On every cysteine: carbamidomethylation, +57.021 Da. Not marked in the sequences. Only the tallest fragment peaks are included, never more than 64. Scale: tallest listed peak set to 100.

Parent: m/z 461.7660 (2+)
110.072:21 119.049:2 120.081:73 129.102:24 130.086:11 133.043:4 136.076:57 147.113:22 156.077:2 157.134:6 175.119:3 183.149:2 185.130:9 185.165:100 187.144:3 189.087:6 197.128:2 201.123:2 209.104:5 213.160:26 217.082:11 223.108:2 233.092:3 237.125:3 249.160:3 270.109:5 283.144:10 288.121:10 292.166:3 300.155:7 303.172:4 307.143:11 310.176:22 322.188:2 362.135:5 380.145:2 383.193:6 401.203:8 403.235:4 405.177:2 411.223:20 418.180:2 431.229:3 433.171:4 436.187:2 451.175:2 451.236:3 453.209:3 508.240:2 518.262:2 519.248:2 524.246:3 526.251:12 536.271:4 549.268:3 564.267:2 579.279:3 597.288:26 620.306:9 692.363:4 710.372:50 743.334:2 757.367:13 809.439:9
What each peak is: a2 = 185.165 | imm Y = 136.076 | y6 = 710.372 | y5 = 597.288 | b2 = 213.160 | y1-H2O = 129.102 | y1 = 147.113 | y2 = 310.176 | y3 = 411.223 | y4 = 526.251 | internal DT = 217.082 | y1-NH3 = 130.086 | internal ADT = 288.121 | internal IA = 185.130 | y7 = 809.439 | internal IADT = 401.203 | internal IAD = 300.155 | internal DT-CO = 189.087 | internal IA-CO = 157.134 | internal DTY-H2O = 362.135 | internal ADT-H2O = 270.109 | y6-H2O = 692.363 | y2-H2O = 292.166 | y5-H2O = 579.279 | y4-H2O = 508.240 | internal DTY = 380.145
Best match: LVIADTYK
Confidence: 99%
Formula: C43H71N9O13
Monoisotopic mass: 921.5171 Da
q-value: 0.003
Order taken from the database: none

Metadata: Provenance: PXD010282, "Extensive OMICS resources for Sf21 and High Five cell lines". Organisms in this study: Spodoptera frugiperda and Trichoplusia ni. Sample details: strain: Sf21; material: cells; extract: tryptic peptides, high pH reversed-phase prefractionated; method: MaxQuant Andromeda peak list, HCD FTMS. The digesting enzyme was trypsin. Peaks come from MaxQuant's processed lists, in which most multiply charged fragments are given as 1+.